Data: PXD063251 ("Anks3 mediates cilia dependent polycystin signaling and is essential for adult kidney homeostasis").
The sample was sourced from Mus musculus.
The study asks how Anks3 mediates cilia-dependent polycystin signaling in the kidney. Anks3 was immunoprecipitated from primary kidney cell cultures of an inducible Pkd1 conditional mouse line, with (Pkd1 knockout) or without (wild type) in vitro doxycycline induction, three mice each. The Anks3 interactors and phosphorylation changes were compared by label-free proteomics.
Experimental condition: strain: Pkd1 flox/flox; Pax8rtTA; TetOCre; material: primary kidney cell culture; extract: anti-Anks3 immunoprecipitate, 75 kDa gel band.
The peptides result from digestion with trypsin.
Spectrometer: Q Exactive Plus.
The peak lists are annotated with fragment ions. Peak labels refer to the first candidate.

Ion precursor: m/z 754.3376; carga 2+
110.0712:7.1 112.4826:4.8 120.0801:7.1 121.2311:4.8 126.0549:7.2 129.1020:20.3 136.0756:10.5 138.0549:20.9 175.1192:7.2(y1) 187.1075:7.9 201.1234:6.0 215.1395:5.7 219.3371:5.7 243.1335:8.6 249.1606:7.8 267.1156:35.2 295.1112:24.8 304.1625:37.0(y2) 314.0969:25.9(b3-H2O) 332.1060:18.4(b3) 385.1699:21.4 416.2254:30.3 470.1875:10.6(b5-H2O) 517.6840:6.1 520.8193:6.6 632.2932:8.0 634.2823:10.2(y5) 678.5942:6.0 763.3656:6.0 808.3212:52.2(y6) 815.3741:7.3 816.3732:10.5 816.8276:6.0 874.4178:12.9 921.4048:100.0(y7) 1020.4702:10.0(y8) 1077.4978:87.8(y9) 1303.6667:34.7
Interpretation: ESDVGVLC[Propionamide]TNDER (0.90)
Modifications: propionamide on C8
Formula: C59H98N18O26S
Precursor mass error: -0.9 ppm
Intensity explained: 51%
Species: Mus musculus
Observed mass: 1506.661 Da